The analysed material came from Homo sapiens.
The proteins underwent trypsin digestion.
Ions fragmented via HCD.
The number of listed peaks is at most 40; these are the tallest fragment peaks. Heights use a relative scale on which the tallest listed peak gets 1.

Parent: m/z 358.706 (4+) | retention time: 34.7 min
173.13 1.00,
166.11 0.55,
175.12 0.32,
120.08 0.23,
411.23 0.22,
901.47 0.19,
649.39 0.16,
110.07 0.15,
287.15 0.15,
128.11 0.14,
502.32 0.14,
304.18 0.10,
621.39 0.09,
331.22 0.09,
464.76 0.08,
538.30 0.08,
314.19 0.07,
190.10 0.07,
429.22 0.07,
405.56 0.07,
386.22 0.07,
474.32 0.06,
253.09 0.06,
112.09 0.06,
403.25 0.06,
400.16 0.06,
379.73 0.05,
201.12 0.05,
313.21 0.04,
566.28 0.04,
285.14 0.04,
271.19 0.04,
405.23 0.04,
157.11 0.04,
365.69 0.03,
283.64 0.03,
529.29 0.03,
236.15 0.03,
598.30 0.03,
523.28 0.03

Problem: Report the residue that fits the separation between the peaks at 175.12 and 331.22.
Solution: For a gap of 156.10, the match is arginine (R), with residue mass 156.10.

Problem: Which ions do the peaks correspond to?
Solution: {"175.12": "y1 +R", "331.22": "y2 +R", "166.11": "y2 2+", "365.69": "y5 2+ +FHD", "464.76": "y7 2+ +VV", "411.23": "y9 3+ +FR", "201.12": "b2 +SI", "157.11": "y1-H2O", "313.21": "y2-H2O", "314.19": "y2-NH3", "429.22": "y3-NH3", "566.28": "y4-NH3", "283.64": "y4-NH3 2+", "173.13": "a2", "253.09": "int. HD", "285.14": "int. FH", "304.18": "int. FR", "400.16": "int. FHD", "403.25": "int. FRV", "502.32": "int. FRVV", "110.07": "Imm-H", "112.09": "Imm-R-NH3", "120.08": "Imm-F"}

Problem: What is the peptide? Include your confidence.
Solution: SIFRVVFHDRR (confidence 0.99)

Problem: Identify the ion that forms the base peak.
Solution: Identity of m/z 173.13: a2 - the first 2 residues (SI), charge 1+, minus CO.

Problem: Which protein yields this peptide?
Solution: Alpha-globin transcription factor CP2 (TFCP2, Q12800), residues 118 to 128.

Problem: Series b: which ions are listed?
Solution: b2.